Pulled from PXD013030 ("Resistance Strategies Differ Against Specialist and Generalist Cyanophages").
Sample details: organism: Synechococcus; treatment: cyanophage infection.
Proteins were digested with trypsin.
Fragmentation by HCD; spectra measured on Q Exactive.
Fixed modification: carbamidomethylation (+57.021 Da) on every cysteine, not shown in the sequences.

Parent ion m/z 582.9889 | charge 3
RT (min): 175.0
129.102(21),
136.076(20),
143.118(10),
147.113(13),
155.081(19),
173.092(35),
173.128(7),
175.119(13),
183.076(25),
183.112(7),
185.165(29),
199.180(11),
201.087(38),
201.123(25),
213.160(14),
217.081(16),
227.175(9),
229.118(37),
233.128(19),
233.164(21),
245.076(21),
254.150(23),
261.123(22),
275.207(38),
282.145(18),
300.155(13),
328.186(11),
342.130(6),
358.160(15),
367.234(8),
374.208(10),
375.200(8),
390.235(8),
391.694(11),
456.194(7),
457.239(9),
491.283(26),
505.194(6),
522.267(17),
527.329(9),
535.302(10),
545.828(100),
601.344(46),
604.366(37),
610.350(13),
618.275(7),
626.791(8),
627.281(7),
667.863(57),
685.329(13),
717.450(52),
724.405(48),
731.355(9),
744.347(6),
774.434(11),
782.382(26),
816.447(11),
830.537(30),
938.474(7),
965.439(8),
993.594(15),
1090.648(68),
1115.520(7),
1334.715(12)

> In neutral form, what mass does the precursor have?
Multiplying (m/z − 1.00728) by 3 gives a neutral mass of 1745.945 Da.

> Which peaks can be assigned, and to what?
y1-H2O (129.102), Imm-Y (136.076), y1 (147.113), a2 (173.092), b2-H2O (183.076), internal-VL-CO (185.165), internal-IL-CO (199.180), b2 (201.087), internal-LD-CO (201.123), internal-VL (213.160), internal-TD (217.081), internal-IL (227.175), internal-LD (229.118), internal-PY-CO (233.128), internal-DE (245.076), internal-PY (261.123), y2 (275.207), b3-H2O (282.145), b3 (300.155), internal-VLD (328.186), internal-DEP (342.130), internal-LDE (358.160), internal-PYI (374.208), y3 (390.235), y4 (491.283), internal-DEPY (505.194), y9++ (545.828), y10-H2O++ (601.344), y5 (604.366), y10++ (610.350), y11++ (667.863), y6 (717.450), y12++ (724.405), y7 (830.537), y8 (993.594), y9 (1090.648), y11 (1334.715)

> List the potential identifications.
{"EAVLDEPYILLTDKK": "secure, 99%"}

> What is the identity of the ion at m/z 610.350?
You are looking at y10++ at m/z 610.350, which corresponds to the last 10 residues (EPYILLTDKK), charge 2+.

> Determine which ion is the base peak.
That peak, m/z 545.828, is y9++: the last 9 residues (PYILLTDKK), charge 2+.

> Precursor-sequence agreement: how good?
The calculated m/z comes out at 582.9890, for an error of -0.1 ppm.